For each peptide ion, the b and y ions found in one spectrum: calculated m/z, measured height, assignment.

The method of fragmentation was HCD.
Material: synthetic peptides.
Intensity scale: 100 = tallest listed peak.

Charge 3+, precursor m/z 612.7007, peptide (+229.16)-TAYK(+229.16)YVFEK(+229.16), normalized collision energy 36
331.22=28 b1
376.28=52 y1
402.26=23 b2
461.79=43 b4²⁺
505.32=33 y2
543.32=65 b5²⁺
565.32=20 b3
592.86=50 b6²⁺
636.39=16 y6²⁺
652.39=100 y3
666.39=26 b7²⁺
717.92=27 y7²⁺
730.91=51 b8²⁺
751.46=40 y4
753.44=50 y8²⁺
914.52=45 y5
1184.71=8 b6

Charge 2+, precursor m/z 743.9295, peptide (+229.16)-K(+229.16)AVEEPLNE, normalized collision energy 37
148.06=3 y1
262.10=18 y2
375.19=2 y3
443.79=40 b4²⁺
472.24=12 y4
508.31=80 b5²⁺
556.84=100 b6²⁺
587.43=12 b1
613.38=32 b7²⁺
658.47=11 b2
670.40=19 b8²⁺
757.53=11 b3
886.58=23 b4
1015.62=32 b5
1112.67=4 b6
1225.76=4 b7

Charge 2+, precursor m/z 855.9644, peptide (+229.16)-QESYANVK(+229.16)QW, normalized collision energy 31
358.23=51 b1
487.27=47 b2
574.30=29 b3
689.89=93 b8²⁺
690.41=100 y3
737.37=32 b4
753.92=89 b9²⁺
789.48=16 y4
808.40=35 b5
903.52=27 y5
922.45=53 b6
974.56=39 y6
1021.52=57 b7
1137.63=26 y7
1224.66=44 y8
1353.70=46 y9

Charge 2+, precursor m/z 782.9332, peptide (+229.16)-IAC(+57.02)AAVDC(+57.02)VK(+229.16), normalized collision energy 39
343.25=100 b1
376.28=83 y1
414.29=61 b2
475.34=19 y2
574.32=70 b3
635.37=48 y3
645.36=53 b4
716.40=49 b5
750.40=24 y4
815.46=13 b6
849.47=12 y5
920.51=8 y6
930.49=33 b7
991.54=5 y7
1090.52=7 b8
1151.58=4 y8
1222.61=8 y9

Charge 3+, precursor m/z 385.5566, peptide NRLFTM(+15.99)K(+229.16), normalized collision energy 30
136.08=1 b2²⁺
262.16=4 y2²⁺
271.15=38 b2
312.68=4 y3²⁺
316.68=2 b5²⁺
376.28=100 y1
384.24=45 b3
520.81=1 y6²⁺
523.31=25 y2
531.30=43 b4
624.36=6 y3
632.35=12 b5

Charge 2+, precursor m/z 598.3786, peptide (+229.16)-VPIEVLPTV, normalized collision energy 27
219.13=7 y2
316.19=94 y3
329.24=8 b1
429.27=5 y4
539.38=1 b3
668.42=14 b4
767.49=37 b5
880.57=100 b6

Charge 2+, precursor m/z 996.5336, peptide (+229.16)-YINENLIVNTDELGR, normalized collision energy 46
175.12=48 y1
232.14=14 y2
345.22=33 y3
393.23=100 b1
474.27=48 y4
506.32=30 b2
589.29=6 y5
620.36=27 b3
690.34=4 y6
749.40=27 b4
804.38=4 y7
863.45=41 b5
903.45=3 y8
976.53=11 b6
1016.54=2 y9
1089.61=2 b7
1129.62=1 y10
1243.66=1 y11